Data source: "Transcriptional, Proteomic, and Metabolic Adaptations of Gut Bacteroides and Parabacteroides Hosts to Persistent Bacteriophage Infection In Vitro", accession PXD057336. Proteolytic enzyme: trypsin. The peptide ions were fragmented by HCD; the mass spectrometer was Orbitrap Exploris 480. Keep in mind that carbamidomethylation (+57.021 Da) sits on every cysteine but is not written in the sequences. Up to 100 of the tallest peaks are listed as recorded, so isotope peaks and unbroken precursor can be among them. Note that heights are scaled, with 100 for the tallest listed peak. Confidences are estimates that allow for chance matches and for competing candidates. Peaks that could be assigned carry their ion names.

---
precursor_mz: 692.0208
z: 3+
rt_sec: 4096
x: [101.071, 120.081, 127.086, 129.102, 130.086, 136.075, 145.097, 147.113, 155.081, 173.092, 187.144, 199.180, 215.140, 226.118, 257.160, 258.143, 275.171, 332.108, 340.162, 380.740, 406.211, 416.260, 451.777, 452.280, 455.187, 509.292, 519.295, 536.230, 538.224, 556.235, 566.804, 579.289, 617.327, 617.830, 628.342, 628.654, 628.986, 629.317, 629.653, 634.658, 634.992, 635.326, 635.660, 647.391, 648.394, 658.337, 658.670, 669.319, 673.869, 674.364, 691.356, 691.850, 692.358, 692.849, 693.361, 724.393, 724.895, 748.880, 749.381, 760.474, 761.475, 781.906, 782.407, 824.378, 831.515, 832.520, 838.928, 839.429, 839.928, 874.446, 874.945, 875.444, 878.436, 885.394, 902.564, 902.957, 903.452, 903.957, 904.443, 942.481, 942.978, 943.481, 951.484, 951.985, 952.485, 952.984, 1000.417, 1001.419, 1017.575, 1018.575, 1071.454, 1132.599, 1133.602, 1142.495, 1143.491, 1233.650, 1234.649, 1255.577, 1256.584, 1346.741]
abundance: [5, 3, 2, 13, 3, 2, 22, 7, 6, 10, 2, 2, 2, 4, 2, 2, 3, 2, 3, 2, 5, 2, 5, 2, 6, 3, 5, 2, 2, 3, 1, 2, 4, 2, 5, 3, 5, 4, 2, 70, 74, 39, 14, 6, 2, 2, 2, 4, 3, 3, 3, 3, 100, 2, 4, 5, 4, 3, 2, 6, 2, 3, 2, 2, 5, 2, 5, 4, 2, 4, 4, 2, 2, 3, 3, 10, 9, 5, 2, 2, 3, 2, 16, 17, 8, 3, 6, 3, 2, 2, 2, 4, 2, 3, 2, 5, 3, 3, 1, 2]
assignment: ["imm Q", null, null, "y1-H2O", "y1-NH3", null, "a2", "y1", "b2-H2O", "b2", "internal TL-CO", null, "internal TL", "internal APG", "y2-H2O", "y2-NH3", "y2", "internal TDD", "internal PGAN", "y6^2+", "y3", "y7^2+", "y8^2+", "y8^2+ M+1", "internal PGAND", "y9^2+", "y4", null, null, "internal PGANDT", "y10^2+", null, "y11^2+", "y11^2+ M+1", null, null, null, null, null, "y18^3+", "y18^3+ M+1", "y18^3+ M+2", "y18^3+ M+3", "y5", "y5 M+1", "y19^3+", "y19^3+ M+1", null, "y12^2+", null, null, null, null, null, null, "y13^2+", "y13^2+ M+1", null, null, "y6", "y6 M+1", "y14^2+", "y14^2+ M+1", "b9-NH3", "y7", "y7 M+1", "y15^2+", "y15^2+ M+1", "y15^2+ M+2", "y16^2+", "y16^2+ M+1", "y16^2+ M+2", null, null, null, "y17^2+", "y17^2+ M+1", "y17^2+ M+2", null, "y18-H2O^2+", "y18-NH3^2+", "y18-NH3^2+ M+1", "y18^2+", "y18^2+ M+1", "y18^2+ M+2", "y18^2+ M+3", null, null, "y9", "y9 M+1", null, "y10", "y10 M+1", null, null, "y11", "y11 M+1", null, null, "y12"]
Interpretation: TAPGANDTLTDDAALKIMQK [98%]
PTMs: none | Molecular formula: C87H148N24O32S | Theoretical neutral mass: 2073.0412 Da | Precursor error: -0.3 ppm | Intensity explained: 72% | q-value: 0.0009 | Observed mass: 2073.041 Da | Order not fixed by the main ion series: none